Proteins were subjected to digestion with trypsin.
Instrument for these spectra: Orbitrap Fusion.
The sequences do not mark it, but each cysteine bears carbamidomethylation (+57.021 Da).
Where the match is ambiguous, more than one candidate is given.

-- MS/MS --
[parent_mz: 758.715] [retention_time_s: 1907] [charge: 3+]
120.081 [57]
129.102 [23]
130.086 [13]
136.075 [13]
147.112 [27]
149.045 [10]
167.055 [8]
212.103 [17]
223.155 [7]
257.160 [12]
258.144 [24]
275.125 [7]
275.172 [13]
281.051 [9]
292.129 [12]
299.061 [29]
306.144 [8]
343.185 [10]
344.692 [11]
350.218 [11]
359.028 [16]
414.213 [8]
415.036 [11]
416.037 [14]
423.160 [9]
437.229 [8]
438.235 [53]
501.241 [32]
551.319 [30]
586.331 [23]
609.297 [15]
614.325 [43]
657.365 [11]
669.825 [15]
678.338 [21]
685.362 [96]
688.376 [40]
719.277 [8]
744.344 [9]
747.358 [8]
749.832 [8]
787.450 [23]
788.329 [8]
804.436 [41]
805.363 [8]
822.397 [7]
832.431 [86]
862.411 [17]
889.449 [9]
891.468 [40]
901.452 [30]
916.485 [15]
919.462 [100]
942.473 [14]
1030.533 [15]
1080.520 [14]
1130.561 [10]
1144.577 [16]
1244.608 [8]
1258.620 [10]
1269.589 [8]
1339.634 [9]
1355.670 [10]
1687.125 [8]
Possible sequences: {"DRTQIAFSPNNNEVHIYQK": "almost certain"}
PTMs: none; Molecular formula: C99H152N30O32; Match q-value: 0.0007; Observed mass: 2273.123 Da; Stretches of unproven order: D1-Q4
Fragment matches: 147.112 [y1]; 275.172 [y2]; 438.235 [y3]; 551.319 [y4]; 688.376 [y5]; 344.692 [y5^2+]; 787.450 [y6]; 916.485 [y7]; 1030.533 [y8]; 1144.577 [y9]; 1258.620 [y10]; 1355.670 [y11]; 678.338 [y11^2+]; 501.241 [b4]; 614.325 [b5]; 685.362 [b6]; 343.185 [b6^2+]; 832.431 [b7]; 919.462 [b8]; 1130.561 [b10]; 1244.608 [b11]; 744.344 [b13^2+]; 862.411 [b15^2+]; 129.102 [y1-H2O]; 130.086 [y1-NH3]; 257.160 [y2-H2O]; 258.144 [y2-NH3]; 669.825 [y11-NH3^2+]; 822.397 [y14-NH3^2+]; 942.473 [y16-H2O^2+]; 901.452 [b8-H2O]; 586.331 [a5]; 657.365 [a6]; 804.436 [a7]; 891.468 [a8]; 212.103 [PN internal]; 292.129 [YQ internal]; 306.144 [AFS internal]; 350.218 [VHI internal]; 414.213 [HIY internal]; 120.081 [Imm-F]; 136.075 [Imm-Y]